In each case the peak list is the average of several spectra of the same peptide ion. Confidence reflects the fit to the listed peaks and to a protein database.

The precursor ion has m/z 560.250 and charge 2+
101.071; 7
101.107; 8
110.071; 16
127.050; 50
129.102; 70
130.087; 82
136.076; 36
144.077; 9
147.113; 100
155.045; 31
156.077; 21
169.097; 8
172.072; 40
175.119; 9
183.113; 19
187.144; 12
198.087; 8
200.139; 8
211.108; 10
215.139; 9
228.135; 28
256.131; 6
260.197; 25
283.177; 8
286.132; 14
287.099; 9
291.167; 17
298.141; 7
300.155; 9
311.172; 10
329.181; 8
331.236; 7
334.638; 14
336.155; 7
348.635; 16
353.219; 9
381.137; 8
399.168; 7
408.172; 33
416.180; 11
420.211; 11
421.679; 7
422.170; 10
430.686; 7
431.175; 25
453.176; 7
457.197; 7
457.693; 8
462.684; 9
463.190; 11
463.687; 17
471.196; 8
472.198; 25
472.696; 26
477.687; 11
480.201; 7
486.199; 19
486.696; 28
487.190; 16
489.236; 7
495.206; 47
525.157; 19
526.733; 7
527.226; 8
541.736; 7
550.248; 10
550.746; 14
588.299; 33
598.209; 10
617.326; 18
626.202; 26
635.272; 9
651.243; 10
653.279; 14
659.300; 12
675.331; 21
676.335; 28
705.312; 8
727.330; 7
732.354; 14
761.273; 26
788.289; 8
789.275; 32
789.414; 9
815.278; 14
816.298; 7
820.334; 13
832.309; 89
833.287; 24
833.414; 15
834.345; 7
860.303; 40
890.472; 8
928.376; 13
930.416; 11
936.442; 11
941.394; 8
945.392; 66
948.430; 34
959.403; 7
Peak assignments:
m/z 147.11: y1 +K
m/z 260.20: y2 +L
m/z 331.24: y3 +A
m/z 732.35: y6 +D(na)TY
m/z 833.41: y7 +T
m/z 948.43: y8 +D
m/z 172.07: b2 +GN
m/z 287.10: b3 +D
m/z 525.16: b5 +TD(na)
m/z 626.20: b6 +T
m/z 789.28: b7 +Y
m/z 860.30: b8 +A
m/z 129.10: y1-H2O
m/z 130.09: y1-NH3
m/z 930.42: y8-H2O
m/z 155.05: b2-NH3
m/z 144.08: a2
m/z 598.21: a6
m/z 761.27: a7
m/z 832.31: a8
m/z 336.16: internal-TYA
m/z 101.11: imm(K)
m/z 136.08: imm(Y)
Suggested sequence: GNDTDTYALK with a sodium ion in place of a proton (+21.982 Da); the site is not settled (confidence 99%)
Species: Escherichia coli

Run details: Material from Escherichia coli was analysed. Fragmentation used: HCD.